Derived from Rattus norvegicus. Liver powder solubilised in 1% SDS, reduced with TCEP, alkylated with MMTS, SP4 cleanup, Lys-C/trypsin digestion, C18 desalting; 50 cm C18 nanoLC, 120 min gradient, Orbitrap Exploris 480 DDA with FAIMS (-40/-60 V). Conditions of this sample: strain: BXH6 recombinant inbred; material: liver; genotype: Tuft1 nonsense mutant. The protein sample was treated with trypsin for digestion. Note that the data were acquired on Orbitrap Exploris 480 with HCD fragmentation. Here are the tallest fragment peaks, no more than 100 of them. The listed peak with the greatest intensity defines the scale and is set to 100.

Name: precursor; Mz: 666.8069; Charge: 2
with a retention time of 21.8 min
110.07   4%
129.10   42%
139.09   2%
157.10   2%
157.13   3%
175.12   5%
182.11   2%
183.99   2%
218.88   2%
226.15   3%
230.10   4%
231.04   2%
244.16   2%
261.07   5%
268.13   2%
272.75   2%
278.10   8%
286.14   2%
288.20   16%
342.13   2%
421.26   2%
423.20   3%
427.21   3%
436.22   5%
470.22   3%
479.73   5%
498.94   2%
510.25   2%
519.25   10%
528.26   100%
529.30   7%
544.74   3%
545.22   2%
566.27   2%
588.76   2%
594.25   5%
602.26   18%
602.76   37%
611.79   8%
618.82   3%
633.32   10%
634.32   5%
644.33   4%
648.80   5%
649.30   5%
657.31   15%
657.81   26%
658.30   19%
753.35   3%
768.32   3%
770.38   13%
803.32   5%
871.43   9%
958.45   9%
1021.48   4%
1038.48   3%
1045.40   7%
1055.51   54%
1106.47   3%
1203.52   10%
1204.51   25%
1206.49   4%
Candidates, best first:
1. KC(mmts)PSTHSEELR (almost certain, 99%)
PTMs: methylthio (MMTS) blocking on C2
Error: +2.3 ppm
Cleavages seen: 8 of 10
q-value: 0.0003
From protein: Glutamate--cysteine ligase regulatory subunit (Gclm, P48508)
Residues: 34-44
Taxon: Rattus norvegicus
Residues whose order the peaks leave open: S7-E9
Annotation: Imm-H = 110.07, y1 = 175.12, b2-17 = 261.07, b2 = 278.10, y2 = 288.20, PSTH internal = 423.20, y7-18^2 = 427.21, y7^2 = 436.22, y8^2 = 479.73, y9-18^2 = 519.25, y9^2 = 528.26, b5-18 = 545.22, y10-17^2 = 594.25, y10^2 = 602.76, y5 = 633.32, parent-18^2 = 657.81, parent-17^2 = 658.30, y6-17 = 753.35, y6 = 770.38, y7 = 871.43, y8 = 958.45, y9-17 = 1038.48, b9 = 1045.40, y9 = 1055.51, y10 = 1204.51